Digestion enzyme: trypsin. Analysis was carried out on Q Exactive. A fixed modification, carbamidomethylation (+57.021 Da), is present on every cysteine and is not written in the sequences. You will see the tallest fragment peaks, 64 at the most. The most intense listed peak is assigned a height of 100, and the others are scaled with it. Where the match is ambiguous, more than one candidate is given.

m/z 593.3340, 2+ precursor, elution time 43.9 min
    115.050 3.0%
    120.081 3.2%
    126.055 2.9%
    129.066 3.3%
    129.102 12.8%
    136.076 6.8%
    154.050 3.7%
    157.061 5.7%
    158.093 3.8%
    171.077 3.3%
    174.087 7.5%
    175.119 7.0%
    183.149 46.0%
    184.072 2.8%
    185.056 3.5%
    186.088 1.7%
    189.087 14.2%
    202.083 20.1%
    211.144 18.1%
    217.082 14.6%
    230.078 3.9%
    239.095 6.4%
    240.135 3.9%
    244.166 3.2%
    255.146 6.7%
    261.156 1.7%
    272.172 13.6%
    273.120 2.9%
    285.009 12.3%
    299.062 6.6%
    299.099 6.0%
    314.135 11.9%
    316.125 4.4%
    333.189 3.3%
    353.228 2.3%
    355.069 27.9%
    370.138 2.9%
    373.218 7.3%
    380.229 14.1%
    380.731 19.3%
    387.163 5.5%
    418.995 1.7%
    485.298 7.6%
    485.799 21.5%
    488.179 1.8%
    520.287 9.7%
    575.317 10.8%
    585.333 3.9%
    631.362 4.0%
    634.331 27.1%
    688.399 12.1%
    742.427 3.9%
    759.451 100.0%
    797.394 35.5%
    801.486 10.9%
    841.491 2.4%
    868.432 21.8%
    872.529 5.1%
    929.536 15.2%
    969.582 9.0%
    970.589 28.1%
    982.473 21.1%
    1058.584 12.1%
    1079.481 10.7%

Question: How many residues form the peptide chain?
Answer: 10 amino acid residues.

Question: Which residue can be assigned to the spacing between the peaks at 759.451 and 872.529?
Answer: It works out to 113.078, which fits leucine or isoleucine (L/I) (residue mass 113.084).

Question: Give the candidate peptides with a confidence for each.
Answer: {"SEPIPVRYPK": "99%"}

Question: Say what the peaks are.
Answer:
| m/z | ion |
|---|---|
| 244.17 | y2 |
| 759.45 | y6 |
| 380.23 | y6++ |
| 872.53 | y7 |
| 969.58 | y8 |
| 485.30 | y8++ |
| 217.08 | b2 |
| 314.14 | b3 |
| 520.29 | b9++ |
| 129.10 | y1-H2O |
| 742.43 | y6-NH3 |
| 189.09 | a2 |
| 353.23 | internal-PVR |
| 136.08 | imm. Y |
Likely interfering peptide: NSNAYNFTPR/2 at m/z 592.28, with y1 175.12, b2 202.08, y2 272.17, b3 316.13, y3 373.22, b4 387.16, y5 634.33, y6 797.39, y7 868.43, y8 982.47